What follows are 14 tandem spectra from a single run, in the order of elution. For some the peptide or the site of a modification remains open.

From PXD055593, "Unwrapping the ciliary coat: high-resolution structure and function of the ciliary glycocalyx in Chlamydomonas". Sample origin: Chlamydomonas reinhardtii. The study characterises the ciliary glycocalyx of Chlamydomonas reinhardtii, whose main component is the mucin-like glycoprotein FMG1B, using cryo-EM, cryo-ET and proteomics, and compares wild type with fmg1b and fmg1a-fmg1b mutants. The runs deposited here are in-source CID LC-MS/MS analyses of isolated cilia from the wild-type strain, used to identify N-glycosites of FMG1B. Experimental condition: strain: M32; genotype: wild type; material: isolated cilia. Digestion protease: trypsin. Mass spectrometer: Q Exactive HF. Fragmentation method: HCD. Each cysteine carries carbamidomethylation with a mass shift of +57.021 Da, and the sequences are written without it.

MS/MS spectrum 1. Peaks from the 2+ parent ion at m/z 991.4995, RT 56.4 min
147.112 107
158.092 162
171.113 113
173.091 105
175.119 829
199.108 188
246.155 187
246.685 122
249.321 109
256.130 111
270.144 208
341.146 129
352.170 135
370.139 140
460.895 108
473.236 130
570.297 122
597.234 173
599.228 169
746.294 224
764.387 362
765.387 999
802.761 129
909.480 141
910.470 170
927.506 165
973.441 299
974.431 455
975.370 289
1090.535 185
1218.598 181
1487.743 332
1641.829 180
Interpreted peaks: [(175.119, "y1 +R"), (1090.535, "y12"), (1218.598, "y14 +GA"), (1487.743, "y17 +PAT"), (1641.829, "y19 +GP"), (199.108, "b2 +TP"), (270.144, "b3 +A"), (764.387, "b9"), (158.092, "y1-NH3"), (171.113, "a2")]
Assignment: TPAAGPPATGAATTSGGTAAPTR
Confidence in the match: 0.90
Modifications: none
Monoisotopic mass: 1980.9865 Da
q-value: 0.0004
Protein match: Flagellar associated protein (CHLRE_03g144887v5, A0A2K3DV63)
Location: 2231-2253
Residues whose order the peaks leave open: T1-P2, G5-P6, P7-T9, G10-A11, A12-T22

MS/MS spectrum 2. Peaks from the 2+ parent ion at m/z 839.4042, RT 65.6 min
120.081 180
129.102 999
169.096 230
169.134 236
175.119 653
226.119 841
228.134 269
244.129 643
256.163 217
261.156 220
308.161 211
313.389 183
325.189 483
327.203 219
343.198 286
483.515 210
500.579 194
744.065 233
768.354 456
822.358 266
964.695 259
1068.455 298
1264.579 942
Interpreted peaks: [(175.119, "y1 +R"), (768.354, "y6"), (1068.455, "y9 +GQD"), (1264.579, "y11 +PV"), (244.129, "b2 +DK"), (343.198, "b3 +V"), (226.119, "b2-H2O"), (325.189, "b3-H2O"), (169.096, "int AP"), (120.081, "imm. F")]
Assignment: DKVAPVGQDTFSEER
Confidence in the match: 0.90
Modifications: none
Monoisotopic mass: 1676.8006 Da
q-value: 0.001
Protein match: Trichohyalin-plectin-homology domain-containing protein (CHLRE_02g078550v5, A0A2K3E0E3)
Location: 17-31
Residues whose order the peaks leave open: D1-K2, P5-V6, G7-D9, T10-E14

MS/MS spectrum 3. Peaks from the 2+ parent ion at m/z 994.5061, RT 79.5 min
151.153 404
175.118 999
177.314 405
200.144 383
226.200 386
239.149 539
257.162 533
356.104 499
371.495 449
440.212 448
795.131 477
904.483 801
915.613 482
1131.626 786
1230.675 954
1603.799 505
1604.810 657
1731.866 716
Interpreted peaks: [(175.118, "y1 +R"), (904.483, "y8"), (1131.626, "y10 +NL"), (1230.675, "y11 +V"), (1603.799, "y14 +DEE"), (1731.866, "y15 +Q"), (257.162, "b2 +KQ"), (239.149, "b2-H2O"), (1604.810, "y14 isotope")]
Assignment: KQQDEEVNLSTAIQTQR
Confidence in the match: 0.90
Modifications: none
Monoisotopic mass: 1986.9970 Da
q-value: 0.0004
Protein match: Intraflagellar transport protein 81 (IFT81, Q68RJ5)
Location: 212-228
Residues whose order the peaks leave open: K1-Q2, D4-E6, N8-L9, S10-Q16

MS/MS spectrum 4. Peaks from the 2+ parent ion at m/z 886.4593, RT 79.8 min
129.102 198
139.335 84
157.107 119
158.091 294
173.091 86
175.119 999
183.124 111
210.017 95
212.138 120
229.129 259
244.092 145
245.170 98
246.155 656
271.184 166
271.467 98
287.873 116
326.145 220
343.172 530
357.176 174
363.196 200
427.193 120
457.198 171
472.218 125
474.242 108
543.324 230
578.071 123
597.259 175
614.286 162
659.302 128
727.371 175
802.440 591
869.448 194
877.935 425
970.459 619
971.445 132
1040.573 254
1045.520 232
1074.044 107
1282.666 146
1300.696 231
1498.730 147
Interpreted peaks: [(175.119, "y1 +R"), (246.155, "y2 +A"), (802.440, "y7"), (1045.520, "y10 +AGD"), (1300.696, "y13 +AAI"), (343.172, "b3 +RAD"), (472.218, "b4 +E"), (614.286, "b6 +AA"), (727.371, "b7 +I"), (970.459, "b10 +AGD"), (157.107, "y1-H2O"), (158.091, "y1-NH3"), (229.129, "y2-NH3"), (1282.666, "y13-H2O"), (326.145, "b3-NH3"), (597.259, "b6-NH3"), (877.935, "p-NH3++"), (244.092, "int AGD"), (357.176, "int DIQ")]
Assignment: RADEAAIAGDIQVSEAR
Confidence in the match: 0.90
Modifications: none
Monoisotopic mass: 1770.8860 Da
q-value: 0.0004
Residues whose order the peaks leave open: R1-D3, A8-D10, I11-E15

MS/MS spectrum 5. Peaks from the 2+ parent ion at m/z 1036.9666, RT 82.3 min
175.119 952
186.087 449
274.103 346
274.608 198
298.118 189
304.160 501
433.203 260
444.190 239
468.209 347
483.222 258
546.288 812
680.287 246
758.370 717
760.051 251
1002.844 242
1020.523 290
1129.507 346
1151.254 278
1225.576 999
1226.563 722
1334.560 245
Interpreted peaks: [(175.119, "y1 +R"), (304.160, "y2 +E"), (433.203, "y3 +E"), (546.288, "y4 +I"), (758.370, "y6 +PD"), (1225.576, "y11"), (274.103, "b3 +DAS"), (1129.507, "b13"), (186.087, "int AGG"), (468.209, "int PPSGE")]
Assignment: DASFAGGAGNPPSGEPDIEER
Confidence in the match: 0.90
Modifications: none
Monoisotopic mass: 2071.9083 Da
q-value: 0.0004
Protein match: Uncharacterized protein (CHLRE_03g156700v5, A0A2K3DW27)
Location: 382-402
Residues whose order the peaks leave open: D1-S3, F4-N10, P11-S13, G14-E15, P16-D17

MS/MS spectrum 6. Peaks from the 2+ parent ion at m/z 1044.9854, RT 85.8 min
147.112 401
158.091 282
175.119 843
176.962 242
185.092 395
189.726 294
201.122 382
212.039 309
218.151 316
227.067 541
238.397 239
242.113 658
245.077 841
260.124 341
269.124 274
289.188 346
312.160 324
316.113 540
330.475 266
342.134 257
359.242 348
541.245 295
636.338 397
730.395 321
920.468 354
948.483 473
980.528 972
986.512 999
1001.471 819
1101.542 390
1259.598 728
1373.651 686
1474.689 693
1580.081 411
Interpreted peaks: [(175.119, "y1 +R"), (359.242, "y3 +LA"), (730.395, "y6 +SFH"), (986.512, "y9 +NAA"), (1101.542, "y10 +D"), (1259.598, "y12 +SA"), (1373.651, "y13 +N"), (1474.689, "y14 +T"), (158.091, "y1-NH3"), (316.113, "int AED")]
Assignment: AAEDEVTNSADNAASFHLAR
Confidence in the match: 0.90
Modifications: none
Monoisotopic mass: 2087.9508 Da
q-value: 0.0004
Residues whose order the peaks leave open: A1-V6, S9-A10, N12-A14, S15-H17, L18-A19

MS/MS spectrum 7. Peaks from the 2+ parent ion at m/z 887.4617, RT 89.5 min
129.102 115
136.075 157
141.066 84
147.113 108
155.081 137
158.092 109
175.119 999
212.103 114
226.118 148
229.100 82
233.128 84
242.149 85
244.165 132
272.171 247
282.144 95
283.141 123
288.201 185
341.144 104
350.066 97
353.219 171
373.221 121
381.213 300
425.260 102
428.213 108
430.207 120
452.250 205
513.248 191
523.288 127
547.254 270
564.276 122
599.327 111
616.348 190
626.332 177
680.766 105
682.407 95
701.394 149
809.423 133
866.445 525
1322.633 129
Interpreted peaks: [(175.119, "y1 +R"), (425.260, "y3 +LH"), (809.423, "y7"), (866.445, "y8 +G"), (1322.633, "y14"), (282.144, "b3 +(pyro)-QAV"), (381.213, "b4 +V"), (452.250, "b5 +A"), (523.288, "b6 +A"), (158.092, "y1-NH3"), (155.081, "a2"), (353.219, "a4"), (242.149, "int VAA"), (341.144, "int ADGP")]
Assignment: (pyro)-QAVVAAGAAADGPSAELHR
Confidence in the match: 0.90
Modifications: cyclisation to pyroglutamate on the N-terminus
Monoisotopic mass: 1772.8806 Da
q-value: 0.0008
Protein match: Uncharacterized protein (CHLRE_07g323250v5, A0A2K3DJ61)
Location: 110-128
Residues whose order the peaks leave open: Q1-V3, G7-D11, P13-E16, L17-H18

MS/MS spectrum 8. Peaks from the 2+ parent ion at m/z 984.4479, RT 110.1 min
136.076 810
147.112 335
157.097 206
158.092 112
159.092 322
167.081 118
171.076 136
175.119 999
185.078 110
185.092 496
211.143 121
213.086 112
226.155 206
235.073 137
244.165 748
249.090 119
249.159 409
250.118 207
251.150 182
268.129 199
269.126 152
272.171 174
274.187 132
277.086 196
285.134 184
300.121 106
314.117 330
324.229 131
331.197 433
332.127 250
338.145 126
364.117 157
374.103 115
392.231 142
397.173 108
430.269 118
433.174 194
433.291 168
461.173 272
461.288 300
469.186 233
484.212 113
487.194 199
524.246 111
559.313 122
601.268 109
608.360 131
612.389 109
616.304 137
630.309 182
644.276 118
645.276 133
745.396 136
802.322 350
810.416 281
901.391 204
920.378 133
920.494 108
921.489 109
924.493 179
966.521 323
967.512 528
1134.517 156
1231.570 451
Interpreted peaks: [(147.112, "y1 +K"), (244.165, "y2 +P"), (331.197, "y3 +S"), (430.269, "y4 +V"), (559.313, "y5 +E"), (745.396, "y6 +W"), (1134.517, "y11"), (1231.570, "y12 +P"), (616.304, "y12++"), (226.155, "y2-H2O"), (249.159, "a2"), (269.126, "int PGGG"), (314.117, "int PSM(ox)-H2O"), (332.127, "int PSM(ox)"), (364.117, "int SM(ox)E"), (461.173, "int PSM(ox)E"), (487.194, "int PGGGSM"), (136.076, "imm. Y"), (159.092, "imm. W")]
Assignment: YLPSM(ox)EPGGGSMWEVSPK
Confidence in the match: 0.90
Modifications: oxidation on M5
Monoisotopic mass: 1966.8805 Da
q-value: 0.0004
Protein match: Uncharacterized protein (CHLRE_08g375050v5, A8IZF3)
Location: 162-179
Residues whose order the peaks leave open: Y1-E6, G8-M12

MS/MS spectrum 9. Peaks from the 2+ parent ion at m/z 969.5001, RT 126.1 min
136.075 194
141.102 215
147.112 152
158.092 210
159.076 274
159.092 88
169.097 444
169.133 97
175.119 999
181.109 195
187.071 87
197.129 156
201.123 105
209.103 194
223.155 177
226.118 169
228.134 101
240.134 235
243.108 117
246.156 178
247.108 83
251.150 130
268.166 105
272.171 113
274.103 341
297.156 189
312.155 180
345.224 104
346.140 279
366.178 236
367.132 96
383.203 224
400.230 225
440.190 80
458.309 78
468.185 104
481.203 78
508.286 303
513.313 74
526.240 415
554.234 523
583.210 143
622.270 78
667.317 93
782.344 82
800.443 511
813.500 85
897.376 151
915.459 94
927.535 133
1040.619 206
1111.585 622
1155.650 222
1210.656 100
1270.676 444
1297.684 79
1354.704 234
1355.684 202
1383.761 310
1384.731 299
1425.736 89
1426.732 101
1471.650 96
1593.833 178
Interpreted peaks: [(175.119, "y1 +R"), (400.230, "y3 +PQ"), (513.313, "y4 +L"), (800.443, "y6 +WT"), (915.459, "y7 +D"), (1111.585, "y9 +PV"), (1210.656, "y10 +V"), (1297.684, "y11 +S"), (1354.704, "y12 +G"), (1425.736, "y13 +A"), (1593.833, "y15 +PA"), (159.076, "b2 +SA"), (274.103, "b3 +D"), (158.092, "y1-NH3"), (383.203, "y3-NH3"), (240.134, "int APA"), (297.156, "int PAAG"), (312.155, "int PVD"), (159.092, "imm. W"), (1426.732, "y13 isotope")]
Assignment: SADAPAAGSVPVDWTLPQR
Confidence in the match: 0.99
Modifications: none
Monoisotopic mass: 1936.9643 Da
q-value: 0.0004
Protein match: Trichohyalin-plectin-homology domain-containing protein (CHLRE_14g629200v5, A8IUX7)
Location: 129-147
Residues whose order the peaks leave open: S1-A2, P5-A6, P11-V12, W14-T15, P17-Q18

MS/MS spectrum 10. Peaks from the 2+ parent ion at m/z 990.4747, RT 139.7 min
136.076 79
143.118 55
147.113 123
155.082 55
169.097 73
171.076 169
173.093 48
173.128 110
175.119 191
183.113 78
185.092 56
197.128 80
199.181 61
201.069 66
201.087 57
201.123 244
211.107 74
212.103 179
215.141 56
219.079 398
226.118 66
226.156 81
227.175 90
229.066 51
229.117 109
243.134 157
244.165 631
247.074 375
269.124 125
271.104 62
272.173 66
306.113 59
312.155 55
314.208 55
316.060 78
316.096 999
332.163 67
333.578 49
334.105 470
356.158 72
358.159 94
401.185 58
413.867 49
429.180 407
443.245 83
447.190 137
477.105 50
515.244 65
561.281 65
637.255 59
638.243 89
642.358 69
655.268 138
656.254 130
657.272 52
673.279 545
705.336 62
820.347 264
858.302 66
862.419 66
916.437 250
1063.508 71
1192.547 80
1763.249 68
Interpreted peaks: [(147.113, "y1 +K"), (244.165, "y2 +P"), (561.281, "y5 +TTD"), (705.336, "y7 +GS"), (916.437, "y9 +PN"), (1063.508, "y10 +F"), (1192.547, "y11 +E"), (247.074, "b2 +DM"), (334.105, "b3 +S"), (447.190, "b4 +L"), (226.156, "y2-H2O"), (229.066, "b2-H2O"), (316.096, "b3-H2O"), (429.180, "b4-H2O"), (219.079, "a2"), (306.113, "a3"), (173.128, "int SL-CO"), (183.113, "int SL-H2O"), (199.181, "int LI-CO"), (201.123, "int SL"), (211.107, "int EV-H2O"), (212.103, "int PN"), (215.141, "int IE-CO"), (227.175, "int LI"), (229.117, "int EV"), (243.134, "int IE"), (269.124, "int PNG"), (314.208, "int SLI"), (332.163, "int MSL"), (356.158, "int PNGS"), (358.159, "int EVE")]
Assignment: DMSLIEVEFPNGSTTDPK
Confidence in the match: 0.99
Modifications: none
Monoisotopic mass: 1978.9194 Da
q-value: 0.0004
Residues whose order the peaks leave open: D1-M2, I5-V7, P10-N11, G12-S13, T14-D16

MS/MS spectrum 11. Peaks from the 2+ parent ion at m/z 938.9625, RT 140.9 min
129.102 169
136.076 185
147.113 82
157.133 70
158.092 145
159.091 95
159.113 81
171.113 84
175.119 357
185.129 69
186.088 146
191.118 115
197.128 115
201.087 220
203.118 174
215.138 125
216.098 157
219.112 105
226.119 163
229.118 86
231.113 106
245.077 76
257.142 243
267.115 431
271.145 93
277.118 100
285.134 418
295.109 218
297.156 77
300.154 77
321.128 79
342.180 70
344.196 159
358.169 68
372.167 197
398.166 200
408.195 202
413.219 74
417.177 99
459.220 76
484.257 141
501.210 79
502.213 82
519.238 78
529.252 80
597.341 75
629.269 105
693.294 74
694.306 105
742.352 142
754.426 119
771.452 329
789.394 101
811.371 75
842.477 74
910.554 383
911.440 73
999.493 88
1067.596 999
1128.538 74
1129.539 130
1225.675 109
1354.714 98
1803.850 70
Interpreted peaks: [(175.119, "y1 +R"), (771.452, "y7"), (842.477, "y8 +A"), (1067.596, "y11 +PGA"), (1225.675, "y13 +SA"), (1354.714, "y14 +E"), (295.109, "b2 +M(ox)F"), (408.195, "b3 +L"), (158.092, "y1-NH3"), (754.426, "y7-NH3"), (231.113, "b2-CH4SO"), (344.196, "b3-CH4SO"), (267.115, "a2"), (226.119, "int APG"), (297.156, "int APGA"), (342.180, "int PPF"), (413.219, "int APPF"), (484.257, "int PPFAA"), (597.341, "int PPFAAL")]
Assignment: M(ox)FLDESAPGAAPPFAALR
Confidence in the match: 0.90
Modifications: oxidation on M1
Monoisotopic mass: 1875.9189 Da
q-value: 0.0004
Protein match: AAA+ ATPase domain-containing protein (CHLRE_16g685450v5, A0A2K3CUR8)
Location: 3793-3810
Residues whose order the peaks leave open: M1-F2, S6-A7, P8-A10, P12-L17

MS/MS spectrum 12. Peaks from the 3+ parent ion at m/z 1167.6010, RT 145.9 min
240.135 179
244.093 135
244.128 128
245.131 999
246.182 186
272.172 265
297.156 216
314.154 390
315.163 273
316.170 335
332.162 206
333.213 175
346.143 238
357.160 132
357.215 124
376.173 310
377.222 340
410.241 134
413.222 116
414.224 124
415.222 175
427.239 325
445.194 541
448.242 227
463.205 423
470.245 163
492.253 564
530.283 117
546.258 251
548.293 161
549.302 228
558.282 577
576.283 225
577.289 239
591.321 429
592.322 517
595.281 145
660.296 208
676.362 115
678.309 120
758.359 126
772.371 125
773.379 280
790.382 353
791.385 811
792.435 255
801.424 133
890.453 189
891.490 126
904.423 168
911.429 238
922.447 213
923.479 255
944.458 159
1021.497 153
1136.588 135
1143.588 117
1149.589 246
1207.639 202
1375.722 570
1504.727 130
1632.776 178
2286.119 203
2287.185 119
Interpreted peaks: [(246.182, "y2 +VK"), (333.213, "y3 +S"), (448.242, "y4 +D"), (1136.588, "y11"), (1207.639, "y12 +A"), (1375.722, "y14 +PA"), (2286.119, "y25"), (1143.588, "y25++"), (245.131, "b2 +LM"), (316.170, "b3 +A"), (470.245, "b5-H2O"), (240.135, "int AAP"), (244.093, "int GGE"), (244.128, "int AAT"), (297.156, "int PAAG"), (357.215, "int ATAL"), (415.222, "int LDSV")]
Assignment: LMAATALDAAGSAAPAAGGEGGEGKPAAGGFSNLLDSVK
Confidence in the match: 0.60
Lower-ranked matches: none of these (prob. 0.40)

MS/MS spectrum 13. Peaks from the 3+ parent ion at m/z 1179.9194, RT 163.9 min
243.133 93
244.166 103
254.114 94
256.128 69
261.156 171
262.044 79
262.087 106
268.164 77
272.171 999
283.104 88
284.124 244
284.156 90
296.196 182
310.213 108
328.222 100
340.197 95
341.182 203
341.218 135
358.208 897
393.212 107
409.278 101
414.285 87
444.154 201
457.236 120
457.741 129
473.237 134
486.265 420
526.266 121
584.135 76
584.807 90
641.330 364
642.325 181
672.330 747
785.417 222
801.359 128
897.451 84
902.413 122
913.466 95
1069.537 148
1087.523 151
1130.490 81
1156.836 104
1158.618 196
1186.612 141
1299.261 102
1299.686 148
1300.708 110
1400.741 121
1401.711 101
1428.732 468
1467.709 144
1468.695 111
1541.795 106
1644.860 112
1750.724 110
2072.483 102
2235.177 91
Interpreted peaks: [(261.156, "y2 +NK"), (358.208, "y3 +P"), (473.237, "y4 +D"), (641.330, "y6 +PA"), (801.359, "y7 +C"), (902.413, "y8 +T"), (486.265, "b4"), (672.330, "b6 +AD"), (785.417, "b7 +I"), (393.212, "b7++"), (913.466, "b8 +Q"), (457.236, "b8++"), (1087.523, "b10 +SS"), (1186.612, "b11 +V"), (1299.686, "b12 +L"), (1428.732, "b13 +E"), (1541.795, "b14 +I"), (340.197, "y3-H2O"), (341.182, "y3-NH3"), (526.266, "y5-H2O"), (1069.537, "b10-H2O"), (584.807, "b11-H2O++"), (1158.618, "a11"), (1400.741, "a13"), (243.133, "int LE"), (262.087, "int TC"), (284.124, "int PAD"), (444.154, "int CPAD"), (457.741, "b8++ isotope")]
Assignment: RITDADIQSSVLEIMGQNVSTTYITCPADPNK
Confidence in the match: 0.90
Modifications: only the fixed ones
Monoisotopic mass: 3536.7127 Da
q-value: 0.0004
Protein match: Cilia- and flagella-associated protein 20 (CFAP20, A8IU92)
Location: 36-67
Residues whose order the peaks leave open: R1-D4, A5-D6, M15-I24, P27-A28, N31-K32

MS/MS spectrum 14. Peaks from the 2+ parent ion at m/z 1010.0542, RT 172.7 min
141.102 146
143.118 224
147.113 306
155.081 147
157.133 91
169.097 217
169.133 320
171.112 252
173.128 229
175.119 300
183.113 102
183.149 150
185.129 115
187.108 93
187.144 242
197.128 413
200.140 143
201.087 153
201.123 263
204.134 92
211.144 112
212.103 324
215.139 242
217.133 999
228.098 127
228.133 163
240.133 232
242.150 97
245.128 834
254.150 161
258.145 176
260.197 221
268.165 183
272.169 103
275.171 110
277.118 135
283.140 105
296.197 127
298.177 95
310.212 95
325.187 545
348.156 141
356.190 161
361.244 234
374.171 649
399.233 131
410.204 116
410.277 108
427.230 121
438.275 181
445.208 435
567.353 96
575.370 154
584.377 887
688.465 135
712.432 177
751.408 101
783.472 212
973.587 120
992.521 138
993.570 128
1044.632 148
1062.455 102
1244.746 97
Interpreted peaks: [(147.113, "y1 +K"), (260.197, "y2 +L"), (361.244, "y3 +T"), (575.370, "y5 +TL"), (688.465, "y6 +L"), (973.587, "y9 +ADV"), (1044.632, "y10 +A"), (1244.746, "y12 +SL"), (171.112, "b2 +VA"), (268.165, "b3 +P"), (143.118, "a2")]
Assignment: VAPFEACSLAADVLTLTLK
Confidence in the match: 0.90
Modifications: only the fixed ones
Monoisotopic mass: 2018.0758 Da
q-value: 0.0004
Residues whose order the peaks leave open: V1-A2, F4-C7, S8-L9, A11-V13, T15-L16